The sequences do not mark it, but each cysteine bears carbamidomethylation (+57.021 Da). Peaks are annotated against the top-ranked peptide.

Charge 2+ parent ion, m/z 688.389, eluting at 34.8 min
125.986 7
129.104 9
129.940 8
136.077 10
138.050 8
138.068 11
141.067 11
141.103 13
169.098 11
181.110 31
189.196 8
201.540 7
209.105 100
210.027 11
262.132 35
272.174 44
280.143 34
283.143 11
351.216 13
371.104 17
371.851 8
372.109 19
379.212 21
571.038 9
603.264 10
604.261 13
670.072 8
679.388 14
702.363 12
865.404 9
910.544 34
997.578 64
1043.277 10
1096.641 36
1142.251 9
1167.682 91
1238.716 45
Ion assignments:
mz,ion
209.105,b2
1167.682,y11
997.578,y9
1238.716,y12
272.174,y2
1096.641,y10
262.132,b3-18
280.143,b3
910.544,y8
181.110,a2
379.212,b4
679.388,precursor-18^2
351.216,a4
Potential peptides:
- HAAVSPVLTVEPR [very strong]
Calculated mass: 1374.7619 Da
Intensity explained: 69%
Precursor neutral mass: 1374.763 Da

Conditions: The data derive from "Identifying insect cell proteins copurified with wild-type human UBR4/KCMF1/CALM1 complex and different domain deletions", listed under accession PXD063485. Taxonomy: Trichoplusia ni. Conditions of this sample: strain: High Five cells; material: purified recombinant human UBR4/KCMF1/CALM1 complex with copurified insect proteins; extract: HisTrap affinity and size-exclusion purification. Protein cleavage by trypsin. The instrument was Orbitrap Exploris 480, and the fragmentation method was HCD.